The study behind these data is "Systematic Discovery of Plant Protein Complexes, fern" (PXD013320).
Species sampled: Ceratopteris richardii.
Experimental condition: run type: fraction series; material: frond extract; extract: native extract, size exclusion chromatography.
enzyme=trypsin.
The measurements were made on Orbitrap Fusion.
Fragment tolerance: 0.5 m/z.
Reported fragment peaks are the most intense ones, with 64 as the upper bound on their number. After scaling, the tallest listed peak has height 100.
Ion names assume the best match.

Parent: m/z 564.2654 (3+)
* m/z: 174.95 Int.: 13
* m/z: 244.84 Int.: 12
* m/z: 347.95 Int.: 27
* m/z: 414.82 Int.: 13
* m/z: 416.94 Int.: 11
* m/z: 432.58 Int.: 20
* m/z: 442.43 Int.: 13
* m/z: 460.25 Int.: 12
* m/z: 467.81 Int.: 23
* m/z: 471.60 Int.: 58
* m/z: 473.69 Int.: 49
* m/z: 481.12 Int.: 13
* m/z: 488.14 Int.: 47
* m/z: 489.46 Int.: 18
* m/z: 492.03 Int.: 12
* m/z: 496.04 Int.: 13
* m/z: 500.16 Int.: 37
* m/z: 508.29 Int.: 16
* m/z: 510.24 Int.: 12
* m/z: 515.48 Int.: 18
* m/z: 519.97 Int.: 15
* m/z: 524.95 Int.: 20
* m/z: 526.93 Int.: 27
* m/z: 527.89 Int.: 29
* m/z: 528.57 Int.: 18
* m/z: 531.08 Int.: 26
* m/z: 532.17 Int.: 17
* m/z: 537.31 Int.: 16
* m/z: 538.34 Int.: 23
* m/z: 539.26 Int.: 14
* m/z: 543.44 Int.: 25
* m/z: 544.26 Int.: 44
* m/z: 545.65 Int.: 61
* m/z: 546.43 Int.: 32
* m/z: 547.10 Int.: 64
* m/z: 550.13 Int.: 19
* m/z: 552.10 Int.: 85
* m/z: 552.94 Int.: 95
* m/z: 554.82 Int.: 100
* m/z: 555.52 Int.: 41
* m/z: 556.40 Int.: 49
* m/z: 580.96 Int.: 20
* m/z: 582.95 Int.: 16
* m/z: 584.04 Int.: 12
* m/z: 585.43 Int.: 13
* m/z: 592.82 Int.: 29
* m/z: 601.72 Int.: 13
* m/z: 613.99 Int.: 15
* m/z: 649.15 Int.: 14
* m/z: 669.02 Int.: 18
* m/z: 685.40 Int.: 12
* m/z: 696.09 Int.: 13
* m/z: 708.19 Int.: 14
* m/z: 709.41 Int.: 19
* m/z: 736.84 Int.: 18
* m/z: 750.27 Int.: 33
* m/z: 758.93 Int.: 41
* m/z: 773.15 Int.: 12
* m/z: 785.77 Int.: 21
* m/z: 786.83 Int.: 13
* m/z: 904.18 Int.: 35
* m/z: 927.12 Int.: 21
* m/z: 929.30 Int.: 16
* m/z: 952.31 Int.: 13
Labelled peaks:
y1 +R	174.95
y6	750.27
y11++	582.95
b10++	471.60
b15++	758.93
b5-NH3	510.24
Candidate peptides: {"QQQAASVGGNEM[Oxidation]EAVR": "high"}
Modifications: oxidation on M12; Formula: C66H111N23O27S; Calculated mass: 1689.7740 Da; Precursor error: +0.2 ppm; Intensity explained: 10%; Cleavages seen: 3 of 15; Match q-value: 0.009; Observed mass: 1689.774 Da